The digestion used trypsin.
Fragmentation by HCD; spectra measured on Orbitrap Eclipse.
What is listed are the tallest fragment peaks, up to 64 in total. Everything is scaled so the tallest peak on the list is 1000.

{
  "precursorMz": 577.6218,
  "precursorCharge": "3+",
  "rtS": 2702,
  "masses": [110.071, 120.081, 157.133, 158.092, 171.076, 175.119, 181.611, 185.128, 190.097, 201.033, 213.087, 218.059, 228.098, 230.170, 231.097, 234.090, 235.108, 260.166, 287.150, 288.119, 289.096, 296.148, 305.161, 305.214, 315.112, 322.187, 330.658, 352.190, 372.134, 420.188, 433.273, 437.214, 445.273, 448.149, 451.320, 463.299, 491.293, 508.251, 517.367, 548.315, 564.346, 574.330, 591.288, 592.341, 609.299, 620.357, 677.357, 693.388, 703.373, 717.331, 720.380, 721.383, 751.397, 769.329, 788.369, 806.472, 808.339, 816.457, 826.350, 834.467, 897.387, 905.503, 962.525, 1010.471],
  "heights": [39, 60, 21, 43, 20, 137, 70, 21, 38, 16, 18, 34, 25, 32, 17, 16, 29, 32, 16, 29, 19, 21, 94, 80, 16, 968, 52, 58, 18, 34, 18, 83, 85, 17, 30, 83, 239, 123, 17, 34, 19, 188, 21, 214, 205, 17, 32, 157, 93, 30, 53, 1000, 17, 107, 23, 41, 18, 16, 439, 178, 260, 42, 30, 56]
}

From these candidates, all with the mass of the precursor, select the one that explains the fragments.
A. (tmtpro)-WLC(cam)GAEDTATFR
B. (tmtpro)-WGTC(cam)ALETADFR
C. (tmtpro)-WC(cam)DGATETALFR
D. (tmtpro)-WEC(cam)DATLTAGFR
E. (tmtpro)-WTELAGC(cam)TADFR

E.

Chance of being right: 99%
Fragment annotation:
Imm-F: 120.081
LA-CO internal: 157.133
y1-NH3: 158.092
y1: 175.119
LA internal: 185.128
TE-H2O internal: 213.087
GC(cam) internal: 218.059
TE internal: 231.097
TAD internal: 288.119
AGC(cam) internal: 289.096
y5-H2O 2+: 296.148
y2-NH3: 305.161
tag ion: 305.214
y2: 322.187
y3-NH3: 420.188
y3: 437.214
C(cam)TAD internal: 448.149
a1: 463.299
b1: 491.293
y4: 508.251
a2: 564.346
b2-H2O: 574.330
y5-H2O: 591.288
b2: 592.341
y5: 609.299
a3: 693.388
b3-H2O: 703.373
b3: 721.383
y6: 769.329
a4: 806.472
y7-H2O: 808.339
b4-H2O: 816.457
y7: 826.350
b4: 834.467
y8: 897.387
b5: 905.503
b6: 962.525
y9: 1010.471